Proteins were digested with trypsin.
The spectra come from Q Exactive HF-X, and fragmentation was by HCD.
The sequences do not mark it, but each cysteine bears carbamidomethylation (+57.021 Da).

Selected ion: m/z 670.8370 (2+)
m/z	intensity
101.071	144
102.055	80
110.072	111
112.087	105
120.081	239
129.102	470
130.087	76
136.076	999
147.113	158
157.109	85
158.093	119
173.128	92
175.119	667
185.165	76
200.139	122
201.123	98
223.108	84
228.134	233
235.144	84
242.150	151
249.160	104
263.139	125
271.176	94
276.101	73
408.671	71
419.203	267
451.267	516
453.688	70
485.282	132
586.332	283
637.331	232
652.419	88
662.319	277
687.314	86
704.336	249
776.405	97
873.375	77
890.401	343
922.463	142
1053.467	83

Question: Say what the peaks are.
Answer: 175.119 y1 +R, 451.267 y3 +YL, 637.331 y5 +AD, 922.463 y8 +LGD, 419.203 b3 +RFD, 704.336 b6 +LGD, 890.401 b8 +AD, 1053.467 b9 +Y, 157.109 y1-H2O, 158.093 y1-NH3, 271.176 y2-NH3, 687.314 b6-NH3, 873.375 b8-NH3, 662.319 precursor-NH3^2+, 112.087 Imm-R-NH3, 120.081 Imm-F, 136.076 Imm-Y

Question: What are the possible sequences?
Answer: RFDLGDADYLR - high

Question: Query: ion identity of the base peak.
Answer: For m/z 136.076, the assignment is Imm-Y: the immonium ion of tyrosine.

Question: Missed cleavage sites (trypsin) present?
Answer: n = 1; after R1.

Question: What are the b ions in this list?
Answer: b3, b6, b8 and b9.